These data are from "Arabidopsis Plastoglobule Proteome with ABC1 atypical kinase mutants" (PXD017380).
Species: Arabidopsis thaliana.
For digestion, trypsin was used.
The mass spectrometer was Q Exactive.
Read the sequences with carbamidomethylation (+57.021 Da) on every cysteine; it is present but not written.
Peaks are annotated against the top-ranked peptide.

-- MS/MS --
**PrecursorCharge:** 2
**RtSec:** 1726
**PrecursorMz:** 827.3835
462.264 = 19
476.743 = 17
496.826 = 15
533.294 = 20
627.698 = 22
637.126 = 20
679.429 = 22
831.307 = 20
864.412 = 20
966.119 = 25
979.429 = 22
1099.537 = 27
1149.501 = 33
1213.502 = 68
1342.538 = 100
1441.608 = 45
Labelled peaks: 462.264 (y4); 533.294 (y5); 864.412 (y8); 979.429 (y9); 1213.502 (y11); 1342.538 (y12); 1441.608 (y13); 1149.501 (y11-CH4SO)
Best candidate: VLVESM(ox)DDTDADSLK
Confidence: 0.90
Alternative assignments: nothing close
Chemical formula: C67H112N16O30S | Precursor mass error: +4.4 ppm | Bonds covered: 7 of 14 | Neutral mass: 1652.752 Da | Order not shown by the fragments: V1-L2, S5-M6, D8-D10, D12-K15